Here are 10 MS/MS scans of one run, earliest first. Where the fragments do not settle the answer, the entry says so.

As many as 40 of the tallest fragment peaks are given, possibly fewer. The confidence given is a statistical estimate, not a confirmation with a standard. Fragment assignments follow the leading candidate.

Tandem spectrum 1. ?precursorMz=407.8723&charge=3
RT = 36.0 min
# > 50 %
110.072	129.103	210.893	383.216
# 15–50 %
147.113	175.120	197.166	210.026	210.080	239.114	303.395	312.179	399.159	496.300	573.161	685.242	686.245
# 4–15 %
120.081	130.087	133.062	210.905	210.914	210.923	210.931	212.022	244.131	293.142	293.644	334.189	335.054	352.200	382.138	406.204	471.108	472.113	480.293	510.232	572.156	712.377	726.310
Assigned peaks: {"y1 +R": 175.12, "y2 +H": 312.18, "y3 +A": 383.22, "y4 +I": 496.30, "y6 +SE": 712.38, "b3 +(fo)-DTH": 382.14, "b4 +K": 510.23, "b6 +SE": 726.31, "imm H": 110.07}
Candidate: (fo)-DTHKSEIAHR - 0.75; none of these - 0.25

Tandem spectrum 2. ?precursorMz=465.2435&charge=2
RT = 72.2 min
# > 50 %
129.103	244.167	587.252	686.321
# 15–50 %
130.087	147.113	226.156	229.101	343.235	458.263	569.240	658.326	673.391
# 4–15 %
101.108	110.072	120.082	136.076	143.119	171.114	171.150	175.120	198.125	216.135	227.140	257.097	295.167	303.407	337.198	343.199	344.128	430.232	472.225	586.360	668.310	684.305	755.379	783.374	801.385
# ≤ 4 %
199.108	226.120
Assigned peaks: {"y1 +K": 147.11, "y2 +P": 244.17, "y3 +V": 343.24, "y4 +D": 458.26, "y5 +K": 586.36, "y6 +S": 673.39, "y6 2+": 337.20, "b2 +C(pyrocam)L": 257.10, "b3 +S": 344.13, "b4 +K": 472.23, "b5 +D": 587.25, "b6 +V": 686.32, "b7 +P": 783.37, "y1-H2O": 129.10, "y1-NH3": 130.09, "y2-H2O": 226.16, "y2-NH3": 227.14, "b5-H2O": 569.24, "b6-H2O": 668.31, "a2": 229.10, "a6": 658.33, "a7": 755.38, "internal-SK-H2O": 198.13, "internal-SK": 216.14, "internal-KDV": 343.20, "internal-SKDV": 430.23, "imm K": 101.11}
Candidate: C(pyrocam)LSKDVPK - 0.75; none of these - 0.25

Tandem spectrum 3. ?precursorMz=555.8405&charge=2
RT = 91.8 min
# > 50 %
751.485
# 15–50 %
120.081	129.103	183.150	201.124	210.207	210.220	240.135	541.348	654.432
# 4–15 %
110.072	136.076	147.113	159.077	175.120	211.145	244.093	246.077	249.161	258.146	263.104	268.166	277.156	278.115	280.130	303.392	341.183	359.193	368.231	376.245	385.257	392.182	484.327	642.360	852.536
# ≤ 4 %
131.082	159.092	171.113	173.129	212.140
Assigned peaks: {"y1 +R": 175.12, "y3 +PL": 385.26, "y4 +V": 484.33, "y5 +G": 541.35, "y6 +I": 654.43, "y7 +P": 751.49, "y7 2+": 376.25, "y8 +T": 852.54, "b2 +GT": 159.08, "b3 +V": 258.15, "b4 +T": 359.19, "y3-NH3": 368.23, "b3-H2O": 240.14, "b4-H2O": 341.18, "a2": 131.08, "internal-IG": 171.11, "internal-TV-CO": 173.13, "internal-PI-CO": 183.15, "internal-TV": 201.12, "internal-PI": 211.15, "internal-PIG": 268.17}
Candidate: GTVTPIGVPLR isolated at M+1 - 0.99
PTMs: none
Bonds covered: 8 of 10
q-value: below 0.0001
Residues whose order the peaks leave open: G1-T2, P9-L10

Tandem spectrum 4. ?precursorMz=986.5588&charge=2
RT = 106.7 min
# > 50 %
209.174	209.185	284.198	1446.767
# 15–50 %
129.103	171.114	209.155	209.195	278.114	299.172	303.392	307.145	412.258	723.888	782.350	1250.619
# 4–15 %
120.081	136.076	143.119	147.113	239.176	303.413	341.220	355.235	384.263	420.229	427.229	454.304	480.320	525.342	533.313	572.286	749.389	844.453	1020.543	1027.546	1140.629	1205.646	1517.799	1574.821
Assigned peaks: {"y1 +K": 147.11, "y2 +C(cam)": 307.15, "y3 +I": 420.23, "y4 +L": 533.31, "y6 +SE": 749.39, "y9 +GTI": 1020.54, "y14": 1446.77, "y14 2+": 723.89, "y15 +A": 1517.80, "y16 +G": 1574.82, "y17 2+ +I": 844.45, "b2 +AV": 171.11, "b3 +I": 284.20, "b5 +IG": 454.30, "b6 +A": 525.34, "y1-H2O": 129.10, "a2": 143.12, "internal-IIGA": 355.24, "internal-PGSGK": 427.23}
Candidate: AVIIGAPGSGKGTISELIC(cam)K isolated at M+1 - 0.99
PTMs: carbamidomethylation on C19
Bonds covered: 11 of 19
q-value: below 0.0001
Residues whose order the peaks leave open: A1-V2, P7-K11, G12-I14, S15-E16

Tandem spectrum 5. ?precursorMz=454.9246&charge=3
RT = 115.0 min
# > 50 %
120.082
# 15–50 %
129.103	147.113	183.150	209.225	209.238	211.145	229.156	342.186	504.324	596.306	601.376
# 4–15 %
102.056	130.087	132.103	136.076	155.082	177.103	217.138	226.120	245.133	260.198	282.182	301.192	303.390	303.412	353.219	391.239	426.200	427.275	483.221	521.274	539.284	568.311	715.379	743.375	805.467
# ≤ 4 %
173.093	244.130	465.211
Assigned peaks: {"y1 +K": 147.11, "y2 +I": 260.20, "y3 +M": 391.24, "y4 +L": 504.32, "y5 +P": 601.38, "y5 2+": 301.19, "y7 +GF": 805.47, "y1-H2O": 129.10, "y1-NH3": 130.09, "b4-H2O": 426.20, "b5-H2O": 539.28, "b6-H2O": 596.31, "b7-H2O": 743.38, "a1": 102.06, "a2": 173.09, "internal-PL-CO": 183.15, "internal-PL": 211.15, "internal-LM-CO": 217.14, "internal-DK": 244.13, "internal-LM": 245.13, "internal-PLM": 342.19, "imm F": 120.08}
Candidate: EADKIGFPLMIK isolated at M+1 - 0.99
PTMs: none
Bonds covered: 6 of 11
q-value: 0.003
Residues whose order the peaks leave open: E1-I5, G6-F7

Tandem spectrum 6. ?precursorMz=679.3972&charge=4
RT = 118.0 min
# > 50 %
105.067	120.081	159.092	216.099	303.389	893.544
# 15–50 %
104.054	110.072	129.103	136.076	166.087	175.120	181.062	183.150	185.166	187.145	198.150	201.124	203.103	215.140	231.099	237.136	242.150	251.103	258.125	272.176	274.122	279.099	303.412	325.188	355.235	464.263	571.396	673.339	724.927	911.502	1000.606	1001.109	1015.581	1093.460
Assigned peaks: {"y1 +R": 175.12, "y5": 571.40, "y16 2+": 893.54, "y18 2+ +TL": 1000.61, "b2 +SQ": 216.10, "imm W": 159.09, "y18 2+ M+1": 1001.11}
Candidate: SQWALQTLPLKPQRPVPSDIVIAR isolated at M+1 - 0.60; none of these - 0.40

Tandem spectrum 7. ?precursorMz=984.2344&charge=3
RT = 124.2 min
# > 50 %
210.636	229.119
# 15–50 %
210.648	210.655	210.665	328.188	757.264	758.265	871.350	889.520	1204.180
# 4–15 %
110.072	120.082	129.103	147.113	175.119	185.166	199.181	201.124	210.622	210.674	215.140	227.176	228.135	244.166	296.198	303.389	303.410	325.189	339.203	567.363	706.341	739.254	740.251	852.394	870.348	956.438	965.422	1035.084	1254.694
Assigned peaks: {"y1 +R": 175.12, "y5": 567.36, "y16 2+": 889.52, "y18 2+ +YQ": 1035.08, "y22 2+": 1204.18, "y23 2+ +T": 1254.69, "b2 +VE": 229.12, "b3 +V": 328.19, "a2": 201.12, "internal-VVP": 296.20, "internal-PAAV": 339.20}
Candidate: VEVITPAAVYQPPPPRPIIEVDVVPPR isolated at M+2 - 0.90
PTMs: none
Bonds covered: 8 of 26
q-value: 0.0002
Residues whose order the peaks leave open: V1-E2, P6-V9, Y10-Q11, P12-D22, V23-P26

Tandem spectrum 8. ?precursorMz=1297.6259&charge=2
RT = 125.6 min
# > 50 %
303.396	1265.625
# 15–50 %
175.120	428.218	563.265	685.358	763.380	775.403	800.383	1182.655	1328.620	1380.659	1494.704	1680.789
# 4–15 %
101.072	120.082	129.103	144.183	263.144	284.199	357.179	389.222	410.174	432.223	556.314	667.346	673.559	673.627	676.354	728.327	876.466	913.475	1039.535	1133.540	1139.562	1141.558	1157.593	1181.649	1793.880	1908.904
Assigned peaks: {"y1 +R": 175.12, "y3 +QE": 432.22, "y4 +M": 563.27, "y5 +L": 676.35, "y6 +S": 763.38, "y7 +L": 876.47, "y8 +Y": 1039.54, "y10 +PE": 1265.63, "y11 +D": 1380.66, "y12 +N": 1494.70, "y13 +W": 1680.79, "y14 +L": 1793.88, "y15 +D": 1908.90, "b3 +IDQ": 357.18, "b4 +A": 428.22, "b5 +K": 556.31, "b6 +E": 685.36, "b7 +D": 800.38, "b8 +L": 913.48, "b11 +WND": 1328.62, "b6-H2O": 667.35, "imm Q": 101.07}
Candidate: IDQAKEDLWNDPEYLSLMQER isolated at M+1 - 0.99
PTMs: none
Bonds covered: 16 of 20
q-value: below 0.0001
Residues whose order the peaks leave open: I1-Q3, P12-E13, Q19-E20

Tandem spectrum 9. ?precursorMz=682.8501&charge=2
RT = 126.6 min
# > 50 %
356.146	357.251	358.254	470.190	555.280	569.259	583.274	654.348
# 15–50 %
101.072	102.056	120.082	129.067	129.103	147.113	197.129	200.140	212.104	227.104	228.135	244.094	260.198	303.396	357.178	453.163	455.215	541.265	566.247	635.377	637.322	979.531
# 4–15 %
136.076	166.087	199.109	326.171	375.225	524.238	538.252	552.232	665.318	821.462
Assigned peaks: {"y1 +K": 147.11, "y2 +L": 260.20, "y3 +D": 375.23, "y5 +FL": 635.38, "y6 +W": 821.46, "y8 +GT": 979.53, "b2 +GA": 129.07, "y1-H2O": 129.10, "a2": 101.07, "imm E": 102.06, "imm F": 120.08}
Candidate: GAEQGTWFLDLK - 0.95
PTMs: none
Bonds covered: 7 of 11
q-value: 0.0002
Residues whose order the peaks leave open: G1-A2, E3-Q4, G5-T6, F8-L9

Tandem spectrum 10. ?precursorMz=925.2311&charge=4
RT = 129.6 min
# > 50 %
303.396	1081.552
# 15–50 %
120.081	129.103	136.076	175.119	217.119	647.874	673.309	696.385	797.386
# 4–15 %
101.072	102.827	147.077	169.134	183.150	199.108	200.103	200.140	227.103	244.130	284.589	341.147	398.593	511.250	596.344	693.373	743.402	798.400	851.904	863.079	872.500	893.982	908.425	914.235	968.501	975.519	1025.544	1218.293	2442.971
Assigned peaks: {"y1 +R": 175.12, "y12 2+": 647.87, "y16 2+": 893.98, "y17 2+ +Y": 975.52, "y19 2+ +PD": 1081.55, "b5": 511.25, "y13-H2O 2+": 696.39, "internal-PEN": 341.15, "imm Q": 101.07, "imm F": 120.08, "imm Y": 136.08}
Candidate: GLPENPNAFGPLTNLPDYTYLDGRPTPLGANQKR isolated at M+1 - 0.55; none of these - 0.45

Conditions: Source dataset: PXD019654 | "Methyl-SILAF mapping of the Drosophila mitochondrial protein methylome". Organism(s): Drosophila melanogaster. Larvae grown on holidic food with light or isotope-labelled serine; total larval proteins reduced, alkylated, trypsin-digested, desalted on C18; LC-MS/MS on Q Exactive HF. The enzyme used for digestion was trypsin. The spectra were recorded with HCD fragmentation.